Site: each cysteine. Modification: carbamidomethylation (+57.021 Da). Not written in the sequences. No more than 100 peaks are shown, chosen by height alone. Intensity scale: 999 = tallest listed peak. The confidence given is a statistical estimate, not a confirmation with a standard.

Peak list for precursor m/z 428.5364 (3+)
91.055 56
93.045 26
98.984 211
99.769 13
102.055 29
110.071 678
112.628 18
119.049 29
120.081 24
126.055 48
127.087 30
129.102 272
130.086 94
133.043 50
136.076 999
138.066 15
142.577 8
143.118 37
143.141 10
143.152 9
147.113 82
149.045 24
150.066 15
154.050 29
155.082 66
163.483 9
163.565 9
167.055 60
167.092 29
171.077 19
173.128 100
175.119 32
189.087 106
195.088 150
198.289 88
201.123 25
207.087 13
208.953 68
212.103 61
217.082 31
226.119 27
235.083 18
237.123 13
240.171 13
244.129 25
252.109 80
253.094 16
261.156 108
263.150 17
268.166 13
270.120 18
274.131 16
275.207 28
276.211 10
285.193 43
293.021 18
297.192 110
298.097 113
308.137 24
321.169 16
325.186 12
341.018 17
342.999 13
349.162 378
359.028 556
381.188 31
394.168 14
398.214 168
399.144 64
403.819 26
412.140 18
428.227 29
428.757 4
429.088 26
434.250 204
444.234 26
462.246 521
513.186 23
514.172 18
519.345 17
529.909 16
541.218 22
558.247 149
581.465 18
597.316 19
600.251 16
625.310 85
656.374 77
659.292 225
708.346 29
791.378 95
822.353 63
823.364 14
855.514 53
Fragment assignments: 110.071 = immonium H, 127.087 = int(GP-CO), 129.102 = y1-H2O, 130.086 = y1-NH3, 133.043 = immonium C(cam), 136.076 = immonium Y, 147.113 = y1, 155.082 = int(GP), 167.092 = a2, 195.088 = b2, 212.103 = int(GPG), 244.129 = y2-NH3, 252.109 = int(HN), 261.156 = y2, 268.166 = int(PGL), 274.131 = b3-H2O, 298.097 = int(CH), 321.169 = a4, 325.186 = int(GPGL), 349.162 = b4, 381.188 = y3-NH3, 398.214 = y3, 399.144 = int(TCH), 412.140 = int(CHN), 434.250 = a5, 444.234 = b5-H2O, 462.246 = b5, 513.186 = int(TCHN), 541.218 = y4-NH3, 558.247 = y4, 597.316 = a6, 625.310 = b6, 659.292 = y5, 708.346 = b7-H2O, 822.353 = y6
Best candidate: HGPGLYTCHNK 99%
Explained intensity: 66%; Backbone bonds with an ion: 8 of 10; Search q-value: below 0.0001; Protein's organism: Schistosoma mansoni; Stretches of unproven order: H1-G2, P3-G4

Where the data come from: Organism of origin: Schistosoma mansoni. Cleavage enzyme: trypsin.